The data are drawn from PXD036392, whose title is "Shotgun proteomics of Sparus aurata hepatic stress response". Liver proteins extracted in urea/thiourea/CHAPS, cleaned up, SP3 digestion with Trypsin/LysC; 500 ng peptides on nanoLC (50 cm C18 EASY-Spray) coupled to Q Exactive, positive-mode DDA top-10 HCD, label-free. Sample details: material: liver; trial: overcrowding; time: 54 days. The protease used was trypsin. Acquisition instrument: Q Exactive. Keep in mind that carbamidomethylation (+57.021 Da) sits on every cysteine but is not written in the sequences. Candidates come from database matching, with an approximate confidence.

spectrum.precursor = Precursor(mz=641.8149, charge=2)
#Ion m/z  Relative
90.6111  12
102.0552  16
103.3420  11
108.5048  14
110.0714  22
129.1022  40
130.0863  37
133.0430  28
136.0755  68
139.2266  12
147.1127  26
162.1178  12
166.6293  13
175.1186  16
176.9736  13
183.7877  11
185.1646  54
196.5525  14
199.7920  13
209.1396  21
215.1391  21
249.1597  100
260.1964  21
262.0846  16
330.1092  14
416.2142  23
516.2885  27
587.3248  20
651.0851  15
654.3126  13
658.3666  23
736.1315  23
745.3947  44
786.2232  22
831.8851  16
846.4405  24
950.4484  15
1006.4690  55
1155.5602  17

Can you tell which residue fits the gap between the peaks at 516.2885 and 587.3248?
Here the gap is 71.0363, a match for alanine (A) with its residue mass of 71.0371.

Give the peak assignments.
133.0430 imm(C(cam))
136.0755 imm(Y)
175.1186 y1
249.1597 a2
516.2885 y4
587.3248 y5
658.3666 y6
745.3947 y7
846.4405 y8
1006.4690 y9

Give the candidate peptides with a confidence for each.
{"YICTSAAVQNR": "confident, 99%"}

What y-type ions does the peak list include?
y1, y4, y5, y6, y7, y8 and y9.

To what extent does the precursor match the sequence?
Referenced to the computed m/z of 641.8141, the error is +1.3 ppm.